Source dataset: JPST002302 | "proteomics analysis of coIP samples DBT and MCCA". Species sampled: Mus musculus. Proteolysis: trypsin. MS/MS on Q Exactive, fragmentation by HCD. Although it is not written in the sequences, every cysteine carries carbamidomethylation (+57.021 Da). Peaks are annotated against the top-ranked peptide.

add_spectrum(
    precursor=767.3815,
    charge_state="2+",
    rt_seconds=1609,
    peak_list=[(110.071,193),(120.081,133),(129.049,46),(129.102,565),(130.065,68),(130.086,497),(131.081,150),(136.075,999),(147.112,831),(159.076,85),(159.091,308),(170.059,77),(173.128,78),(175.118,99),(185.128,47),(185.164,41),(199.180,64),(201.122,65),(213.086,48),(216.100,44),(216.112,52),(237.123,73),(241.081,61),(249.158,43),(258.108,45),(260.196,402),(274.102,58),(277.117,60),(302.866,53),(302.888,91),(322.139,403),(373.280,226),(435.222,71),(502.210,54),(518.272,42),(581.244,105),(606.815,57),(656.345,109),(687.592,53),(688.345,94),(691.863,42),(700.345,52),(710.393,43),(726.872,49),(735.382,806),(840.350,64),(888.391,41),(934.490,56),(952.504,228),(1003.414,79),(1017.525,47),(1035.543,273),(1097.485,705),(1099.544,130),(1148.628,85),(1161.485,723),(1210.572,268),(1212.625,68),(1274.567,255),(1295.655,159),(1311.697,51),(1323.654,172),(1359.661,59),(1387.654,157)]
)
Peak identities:
y1	147.112
y2	260.196
y3	373.280
y9	952.504
y10	1099.544
y11	1212.625
y11++	606.815
y12++	688.345
b2	159.076
b3	322.139
b4	435.222
b11	1161.485
b12	1274.567
b13	1387.654
y1-H2O	129.102
y1-NH3	130.086
y9-H2O	934.490
y10-CH4SO	1035.543
y11-CH4SO	1148.628
y12-CH4SO	1311.697
y12-CH4SO++	656.345
b11-CH4SO	1097.485
b12-CH4SO	1210.572
b13-CH4SO	1323.654
a2	131.081
a13	1359.661
prec-CH4SO++	735.382
immonium Y	136.075
Shortlist:
  SAYLM(+15.99)GLNSADLLK and a sodium ion in place of a proton (+21.982 Da), position not fixed by the fragments - highly likely